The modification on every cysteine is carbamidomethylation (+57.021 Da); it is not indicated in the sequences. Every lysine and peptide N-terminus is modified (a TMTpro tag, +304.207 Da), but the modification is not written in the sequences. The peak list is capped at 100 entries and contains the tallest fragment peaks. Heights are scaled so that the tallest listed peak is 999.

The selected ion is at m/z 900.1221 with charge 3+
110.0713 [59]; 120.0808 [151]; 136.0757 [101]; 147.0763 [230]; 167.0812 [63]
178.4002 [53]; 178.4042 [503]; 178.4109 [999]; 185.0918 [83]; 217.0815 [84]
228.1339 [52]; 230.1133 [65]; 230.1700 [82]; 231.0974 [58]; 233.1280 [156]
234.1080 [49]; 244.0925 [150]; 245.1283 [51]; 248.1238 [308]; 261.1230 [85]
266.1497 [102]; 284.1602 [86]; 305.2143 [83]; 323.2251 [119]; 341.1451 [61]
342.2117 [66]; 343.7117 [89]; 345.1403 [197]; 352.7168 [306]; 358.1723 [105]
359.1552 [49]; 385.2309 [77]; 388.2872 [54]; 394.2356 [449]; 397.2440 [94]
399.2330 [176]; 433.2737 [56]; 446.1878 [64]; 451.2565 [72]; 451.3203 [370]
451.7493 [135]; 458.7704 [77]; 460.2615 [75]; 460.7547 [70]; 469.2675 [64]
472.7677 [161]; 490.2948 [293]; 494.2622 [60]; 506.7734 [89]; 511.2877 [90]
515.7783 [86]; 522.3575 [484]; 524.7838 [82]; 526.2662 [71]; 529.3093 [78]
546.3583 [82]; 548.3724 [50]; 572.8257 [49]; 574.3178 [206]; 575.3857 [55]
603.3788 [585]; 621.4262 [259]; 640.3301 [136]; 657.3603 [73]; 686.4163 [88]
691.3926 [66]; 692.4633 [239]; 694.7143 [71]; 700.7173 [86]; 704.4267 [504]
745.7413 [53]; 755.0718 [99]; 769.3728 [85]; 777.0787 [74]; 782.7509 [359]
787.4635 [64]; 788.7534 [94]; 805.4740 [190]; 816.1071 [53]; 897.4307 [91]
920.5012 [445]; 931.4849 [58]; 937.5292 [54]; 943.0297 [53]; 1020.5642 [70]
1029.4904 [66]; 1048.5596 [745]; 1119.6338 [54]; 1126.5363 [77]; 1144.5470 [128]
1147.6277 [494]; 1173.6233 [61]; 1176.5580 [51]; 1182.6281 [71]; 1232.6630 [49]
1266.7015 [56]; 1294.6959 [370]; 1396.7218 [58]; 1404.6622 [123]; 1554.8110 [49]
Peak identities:
mz,ion
120.0808,imm F
136.0757,imm Y
147.0763,y(1)
230.1133,y(2)-H2O
231.0974,y(2)-NH3
248.1238,y(2)
266.1497,PSV-H2O internal
284.1602,PSV internal
305.2143,cleaved tag
345.1403,TDQ internal
358.1723,y(3)-H2O
359.1552,y(3)-NH3
397.2440,PSVL internal
446.1878,TTDQ internal
490.2948,b(2)
511.2877,PSVLN internal
575.3857,a(3)
603.3788,b(3)
640.3301,PSVLNE internal
657.3603,PYPSVL internal
686.4163,b(4)-H2O
704.4267,b(4)
787.4635,b(5)-H2O
805.4740,b(5)
920.5012,b(6)
1020.5642,a(7)
1029.4904,y(9)-H2O
1048.5596,b(7)
1119.6338,a(8)
1126.5363,y(10)-H2O
1144.5470,y(10)
1147.6277,b(8)
1266.7015,a(9)
1294.6959,b(9)
1404.6622,y(12)
1554.8110,b(11)
Peptide matches:
* GQLTTDQVFPYPSVLNEEQTQ [0.99]
Mods: only the fixed ones
Molecular formula: C113[13C]7H185N27[15N]2O41
Calculated mass: 2697.3458 Da
Mass error: -0.5 ppm
Backbone bonds with an ion: 11 of 20
Source protein: Very long-chain specific acyl-CoA dehydrogenase, mitochondrial (ACADVL, P49748)
Protein's organism: Homo sapiens

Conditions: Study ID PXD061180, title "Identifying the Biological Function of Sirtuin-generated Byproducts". The specimen is from Homo sapiens. Conditions of this sample: strain: HCT116; material: cell lysate; extract: soluble fraction after 48-58 °C heat gradient; multiplexed treatments: water control, O-acetyl-ADP-ribose, ADP-ribose, nicotinamide, NAD, AMP (1 mM each). Proteolytic enzyme: trypsin. The mass spectrometer used was Orbitrap Fusion Lumos, with HCD as the fragmentation method.